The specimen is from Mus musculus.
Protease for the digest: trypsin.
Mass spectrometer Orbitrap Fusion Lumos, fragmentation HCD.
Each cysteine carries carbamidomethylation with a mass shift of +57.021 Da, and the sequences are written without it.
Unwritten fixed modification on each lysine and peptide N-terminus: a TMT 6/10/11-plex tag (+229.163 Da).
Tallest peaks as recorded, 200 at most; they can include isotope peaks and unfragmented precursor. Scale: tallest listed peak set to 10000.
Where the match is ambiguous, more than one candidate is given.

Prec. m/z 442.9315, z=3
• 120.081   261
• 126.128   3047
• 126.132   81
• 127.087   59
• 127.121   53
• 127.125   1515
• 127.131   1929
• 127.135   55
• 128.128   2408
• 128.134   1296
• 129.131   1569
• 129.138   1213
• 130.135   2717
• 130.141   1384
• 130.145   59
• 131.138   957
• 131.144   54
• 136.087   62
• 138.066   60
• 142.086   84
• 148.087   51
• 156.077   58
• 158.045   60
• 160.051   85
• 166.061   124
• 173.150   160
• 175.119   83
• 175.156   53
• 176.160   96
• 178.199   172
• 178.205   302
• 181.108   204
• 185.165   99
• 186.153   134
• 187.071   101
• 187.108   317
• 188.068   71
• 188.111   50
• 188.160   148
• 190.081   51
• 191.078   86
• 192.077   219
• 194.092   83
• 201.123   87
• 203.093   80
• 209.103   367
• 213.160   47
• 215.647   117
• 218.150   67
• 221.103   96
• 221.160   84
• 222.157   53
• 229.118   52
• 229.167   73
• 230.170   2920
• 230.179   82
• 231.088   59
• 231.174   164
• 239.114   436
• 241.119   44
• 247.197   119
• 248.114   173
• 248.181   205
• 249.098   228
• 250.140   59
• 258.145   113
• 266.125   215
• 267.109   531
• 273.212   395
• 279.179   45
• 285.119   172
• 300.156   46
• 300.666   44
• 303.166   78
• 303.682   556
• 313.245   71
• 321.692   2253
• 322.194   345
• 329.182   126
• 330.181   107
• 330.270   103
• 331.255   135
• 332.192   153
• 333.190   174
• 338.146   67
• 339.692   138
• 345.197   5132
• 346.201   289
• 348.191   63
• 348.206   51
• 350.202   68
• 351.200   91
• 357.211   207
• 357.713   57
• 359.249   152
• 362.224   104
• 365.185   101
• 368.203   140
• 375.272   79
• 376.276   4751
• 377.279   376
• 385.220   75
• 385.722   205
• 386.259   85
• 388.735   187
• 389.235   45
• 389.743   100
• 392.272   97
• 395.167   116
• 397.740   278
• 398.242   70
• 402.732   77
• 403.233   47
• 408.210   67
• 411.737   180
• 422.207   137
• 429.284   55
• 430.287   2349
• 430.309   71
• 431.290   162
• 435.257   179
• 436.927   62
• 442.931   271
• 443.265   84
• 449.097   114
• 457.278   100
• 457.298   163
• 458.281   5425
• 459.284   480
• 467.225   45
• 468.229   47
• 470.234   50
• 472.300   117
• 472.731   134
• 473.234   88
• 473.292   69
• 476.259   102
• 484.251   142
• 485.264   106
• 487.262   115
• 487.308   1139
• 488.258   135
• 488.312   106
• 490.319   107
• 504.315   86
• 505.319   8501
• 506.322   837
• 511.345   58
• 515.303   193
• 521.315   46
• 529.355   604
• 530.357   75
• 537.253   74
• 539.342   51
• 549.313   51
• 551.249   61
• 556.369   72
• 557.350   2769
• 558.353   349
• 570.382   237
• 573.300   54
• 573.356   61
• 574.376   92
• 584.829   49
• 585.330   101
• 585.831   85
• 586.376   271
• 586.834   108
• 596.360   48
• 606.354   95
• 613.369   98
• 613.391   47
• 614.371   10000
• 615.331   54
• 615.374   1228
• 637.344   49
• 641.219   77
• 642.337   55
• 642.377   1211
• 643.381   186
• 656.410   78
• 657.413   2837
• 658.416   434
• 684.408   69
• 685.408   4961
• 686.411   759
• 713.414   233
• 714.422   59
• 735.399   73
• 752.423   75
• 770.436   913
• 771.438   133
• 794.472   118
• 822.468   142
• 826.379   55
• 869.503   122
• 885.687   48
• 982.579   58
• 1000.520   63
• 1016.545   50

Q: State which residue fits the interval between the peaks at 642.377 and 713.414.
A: Gap: 71.037 | Match: alanine (A) | Residue mass: 71.037

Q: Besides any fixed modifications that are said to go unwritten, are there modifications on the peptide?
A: Modifications to report: none.

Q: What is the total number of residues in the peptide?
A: The peptide is 8 residues long.

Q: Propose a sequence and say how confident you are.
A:
1. DIVGAHEK, almost certain

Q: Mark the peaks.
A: 614.371: b4; 505.319: y2; 458.281: b2; 345.197: b1; 685.408: b5; 376.276: y1; 126.128: reporter; 230.170: whole tag; 657.413: a5; 557.350: b3; 130.135: reporter; 128.128: reporter; 430.287: a2; 321.692: y3^2; 127.131: reporter; 129.131: reporter; 127.125: reporter; 130.141: reporter; 128.134: reporter; 615.374: b4 isotope; 129.138: reporter; 642.377: y3; 487.308: y2-H2O; 131.138: reporter; 770.436: y5; 506.322: y2 isotope; 686.411: b5 isotope; 529.355: a3; 267.109: int HE; 459.284: b2 isotope; 239.114: int HE-CO; 658.416: a5 isotope; 377.279: y1 isotope; 209.103: int AH; 558.353: b3 isotope; 322.194: y3^2 isotope; 346.201: b1 isotope; 442.931: parent^3; 586.376: a4; 713.414: y4; 249.098: int HE-H2O; 266.125: int GAH; 357.211: y4^2; 385.722: y5^2; 181.108: int AH-CO; 643.381: y3 isotope; 411.737: b6^2; 435.257: y6^2; 231.174: whole tag isotope; 431.290: a2 isotope; 359.249: y1-NH3; 822.468: b6; 771.438: y5 isotope; 869.503: y6; 794.472: a6; 395.167: int GAHE; 488.312: y2-H2O isotope; 476.259: b7^2; 185.165: int IV-CO; 443.265: parent^3 isotope; 126.132: reporter; 402.732: b6-H2O^2; 530.357: a3 isotope; 752.423: y5-H2O; 338.146: int AHE; 436.927: parent-H2O^3; 714.422: y4 isotope; 130.145: reporter; 357.713: y4^2 isotope; 127.135: reporter; 131.144: reporter; 127.121: reporter; 348.206: y4-H2O^2; 539.342: b3-H2O; 596.360: b4-H2O; 213.160: int IV; 403.233: b6-H2O^2 isotope

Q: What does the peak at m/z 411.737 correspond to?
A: m/z 411.737 = b6^2; the first 6 residues (DIVGAH), charge 2+.

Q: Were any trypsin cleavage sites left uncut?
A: It has none.